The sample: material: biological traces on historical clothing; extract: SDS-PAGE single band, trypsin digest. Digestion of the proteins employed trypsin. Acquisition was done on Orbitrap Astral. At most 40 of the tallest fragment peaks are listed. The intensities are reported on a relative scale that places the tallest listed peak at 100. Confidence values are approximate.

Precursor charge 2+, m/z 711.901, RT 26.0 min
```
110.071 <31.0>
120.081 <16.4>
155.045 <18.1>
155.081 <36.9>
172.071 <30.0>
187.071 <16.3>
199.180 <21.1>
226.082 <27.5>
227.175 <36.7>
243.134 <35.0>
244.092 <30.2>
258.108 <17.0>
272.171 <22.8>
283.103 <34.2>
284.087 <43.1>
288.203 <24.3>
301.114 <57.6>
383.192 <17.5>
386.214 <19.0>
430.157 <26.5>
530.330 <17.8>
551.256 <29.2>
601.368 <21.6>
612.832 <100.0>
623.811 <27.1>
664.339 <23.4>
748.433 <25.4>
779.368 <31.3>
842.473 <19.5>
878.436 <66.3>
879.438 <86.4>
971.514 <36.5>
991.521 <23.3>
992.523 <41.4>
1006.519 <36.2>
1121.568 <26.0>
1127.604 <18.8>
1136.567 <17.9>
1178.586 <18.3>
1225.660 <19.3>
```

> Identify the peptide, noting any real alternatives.
* VVPGVETELLNPR, firm

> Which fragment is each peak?
272.171 (y2) | 386.214 (y3) | 842.473 (y7) | 971.514 (y8) | 1127.604 (y10) | 612.832 (y11++)

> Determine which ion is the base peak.
m/z: 612.832 | Ion: y11++ | Description: the last 11 residues (PGVETELLNPR), charge 2+

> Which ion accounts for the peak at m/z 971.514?
The peak at m/z 971.514 comes from y8, that is, the last 8 residues (ETELLNPR), charge 1+.

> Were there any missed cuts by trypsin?
The peptide contains none.

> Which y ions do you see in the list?
y2, y3, y7, y8, y10 and y11.